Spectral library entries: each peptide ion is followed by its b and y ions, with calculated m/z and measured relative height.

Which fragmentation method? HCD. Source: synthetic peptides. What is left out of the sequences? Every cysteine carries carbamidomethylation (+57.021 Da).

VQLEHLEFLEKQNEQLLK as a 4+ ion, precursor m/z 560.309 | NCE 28
147.113 136 y1
228.134 284 b2
260.197 102 y2
304.164 11 b5^2
373.281 34 y3
425.227 34 b7^2
436.745 11 y7^2
500.793 57 y8^2
565.314 57 y9^2
590.325 272 y14^3
607.320 45 b5
621.856 68 y10^2
630.382 11 y5
633.339 79 y15^3
671.033 999 y16^3
695.390 182 y11^2
713.720 329 y17^3
744.425 91 y6
759.912 136 y12^2
816.454 125 y13^2
849.446 11 b7
872.484 68 y7
884.983 125 y14^2
933.473 34 b15^2
949.505 68 y15^2
1000.579 34 y8

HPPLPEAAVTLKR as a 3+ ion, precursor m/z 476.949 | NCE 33
175.119 290 y1
235.119 280 b2
259.176 150 y4^2
271.658 50 b5^2
303.214 100 y2
308.711 130 y5^2
336.179 60 b6^2
344.229 80 y6^2
371.698 80 b7^2
379.748 50 y7^2
407.216 30 b8^2
416.298 230 y3
445.256 470 b4
492.795 380 y9^2
517.346 999 y4
549.338 40 y10^2
597.864 70 y11^2
616.414 480 y5
646.390 400 y12^2
671.351 310 b6
687.451 310 y6
742.388 270 b7
758.488 250 y7
813.425 300 b8
887.531 80 y8
912.494 20 b9
984.584 240 y9

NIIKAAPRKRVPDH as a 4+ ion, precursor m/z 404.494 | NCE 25
156.077 89 y1
228.134 125 b2
382.888 89 y10^3
425.586 214 y11^3
463.281 999 y12^3
487.300 54 b13^3
500.976 89 y13^3
538.310 18 y9^2
573.828 357 y10^2
637.876 178 y11^2
694.418 18 y12^2

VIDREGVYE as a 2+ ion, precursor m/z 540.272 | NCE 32
148.060 390 y1
213.160 60 b2
311.124 480 y2
335.680 10 b6^2
484.288 40 b4
613.330 30 b5
670.352 300 b6
752.357 100 y6
769.420 999 b7
867.384 709 y7
932.484 280 b8
980.468 230 y8

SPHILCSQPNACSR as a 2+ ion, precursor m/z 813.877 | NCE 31
175.119 30 y1
185.092 30 b2
262.151 30 y2
322.151 390 b3
422.182 30 y3
435.235 180 b4
493.219 20 y4
548.319 70 b5
607.262 20 y5
704.314 400 y6
708.350 20 b6
721.835 679 y12^2
770.361 80 y13^2
832.373 70 y7
919.405 230 y8
923.440 40 b8
1079.436 450 y9
1192.520 999 y10
1305.604 340 y11
1442.663 100 y12

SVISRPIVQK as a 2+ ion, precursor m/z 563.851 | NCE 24
147.113 659 y1
187.108 679 b2
275.171 330 y2
300.192 160 b3
374.240 220 y3
470.801 849 y8^2
490.798 320 b9^2
543.325 290 b5
584.377 170 y5
753.462 290 b7
827.510 480 y7
852.530 999 b8
940.594 779 y8
980.589 959 b9

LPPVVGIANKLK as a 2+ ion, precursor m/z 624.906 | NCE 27
147.113 20 y1
211.144 260 b2
260.197 20 y2
308.197 20 b3
407.265 40 b4
502.335 10 y4
506.334 60 b5
519.837 200 y10^2
563.355 10 b6
568.364 999 y11^2
573.372 30 y5
676.439 10 b7
686.456 20 y6
743.477 120 y7
842.546 80 y8
941.614 20 y9
1038.667 509 y10